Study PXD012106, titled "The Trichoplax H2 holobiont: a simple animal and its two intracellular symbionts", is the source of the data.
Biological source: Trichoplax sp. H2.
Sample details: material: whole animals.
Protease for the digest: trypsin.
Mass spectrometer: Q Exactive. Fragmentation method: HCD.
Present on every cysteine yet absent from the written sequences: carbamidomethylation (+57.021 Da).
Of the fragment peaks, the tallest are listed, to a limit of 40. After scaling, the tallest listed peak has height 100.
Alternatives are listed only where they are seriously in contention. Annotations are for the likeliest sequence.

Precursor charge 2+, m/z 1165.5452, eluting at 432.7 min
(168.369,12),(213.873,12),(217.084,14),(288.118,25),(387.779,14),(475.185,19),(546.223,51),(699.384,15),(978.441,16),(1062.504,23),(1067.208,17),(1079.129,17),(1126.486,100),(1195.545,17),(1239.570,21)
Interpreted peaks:
- 1126.486: y9+
- 1239.570: y10+ +L
- 475.185: b4+
- 546.223: b5+ +A
- 1062.504: y9-CH4SO+
- 288.118: int SEA
Proposed sequence: (-17.03)-QFSEAFDLGLLPM(+15.99)EFVNSMR (0.30) / (-17.03)-QFSEAFDLGLLPMEFVNSM(+15.99)R (0.25)
Same sequence; the site is what is uncertain.